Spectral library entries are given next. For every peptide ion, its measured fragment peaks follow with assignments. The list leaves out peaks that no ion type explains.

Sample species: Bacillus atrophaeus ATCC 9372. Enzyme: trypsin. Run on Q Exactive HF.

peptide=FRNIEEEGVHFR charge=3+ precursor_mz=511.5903
mass 110.071 abundance 55 annotation H immonium, mass 120.081 abundance 31 annotation F immonium, mass 175.118 abundance 42 annotation y1, mass 230.126 abundance 47 annotation y3 2+, mass 308.171 abundance 19 annotation y5 2+, mass 322.186 abundance 45 annotation y2
mass 363.685 abundance 41 annotation y6-H2O 2+, mass 418.222 abundance 27 annotation b3, mass 459.246 abundance 92 annotation y3, mass 503.310 abundance 21 annotation a4, mass 531.301 abundance 55 annotation b4, mass 615.330 abundance 51 annotation y5
mass 660.352 abundance 100 annotation b5, mass 744.374 abundance 39 annotation y6, mass 761.390 abundance 22 annotation a6, mass 789.375 abundance 46 annotation b6, mass 918.416 abundance 21 annotation b7, mass 975.452 abundance 38 annotation b8
Match confidence: high

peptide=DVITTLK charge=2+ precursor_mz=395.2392
mass 72.081 abundance 21 annotation V immonium, mass 84.081 abundance 23 annotation K-NH3 immonium, mass 86.097 abundance 69 annotation L/I immonium, mass 129.102 abundance 12 annotation y1-H2O, mass 130.086 abundance 9 annotation y1-NH3, mass 147.112 abundance 11 annotation y1
mass 187.107 abundance 100 annotation a2, mass 215.102 abundance 15 annotation b2, mass 260.196 abundance 15 annotation y2, mass 462.291 abundance 25 annotation y4, mass 575.376 abundance 29 annotation y5
Match confidence: high

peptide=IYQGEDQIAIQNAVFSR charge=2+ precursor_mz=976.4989
mass 136.076 abundance 11 annotation Y immonium, mass 175.119 abundance 10 annotation y1, mass 244.092 abundance 8 annotation DQ internal, mass 249.159 abundance 17 annotation a2, mass 277.153 abundance 12 annotation b2, mass 292.128 abundance 17 annotation YQ internal
mass 409.215 abundance 25 annotation y3, mass 430.152 abundance 6 annotation QGED internal, mass 462.239 abundance 6 annotation b4, mass 508.279 abundance 13 annotation y4, mass 579.323 abundance 13 annotation y5, mass 693.365 abundance 14 annotation y6
mass 821.429 abundance 54 annotation y7, mass 829.409 abundance 13 annotation y15-H2O 2+, mass 934.508 abundance 38 annotation y8, mass 1005.543 abundance 100 annotation y9, mass 1118.626 abundance 26 annotation y10, mass 1229.651 abundance 8 annotation y11-NH3
mass 1246.680 abundance 16 annotation y11, mass 1361.704 abundance 19 annotation y12, mass 1547.766 abundance 34 annotation y14, mass 1658.835 abundance 8 annotation y15-NH3
Match confidence: high

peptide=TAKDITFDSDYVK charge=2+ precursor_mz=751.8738
mass 129.102 abundance 100 annotation y1-H2O, mass 136.075 abundance 13 annotation Y immonium, mass 145.096 abundance 8 annotation a2, mass 147.113 abundance 18 annotation y1, mass 173.092 abundance 12 annotation b2, mass 200.138 abundance 8 annotation AK internal
mass 315.166 abundance 9 annotation AKD internal, mass 409.245 abundance 10 annotation y3, mass 416.212 abundance 29 annotation b4, mass 529.301 abundance 15 annotation b5, mass 611.306 abundance 18 annotation y5, mass 665.822 abundance 20 annotation y11 2+
mass 701.336 abundance 10 annotation y12 2+, mass 873.393 abundance 16 annotation y7, mass 974.447 abundance 56 annotation y8, mass 1087.524 abundance 22 annotation y9, mass 1094.518 abundance 10 annotation b10, mass 1202.556 abundance 47 annotation y10
Match confidence: high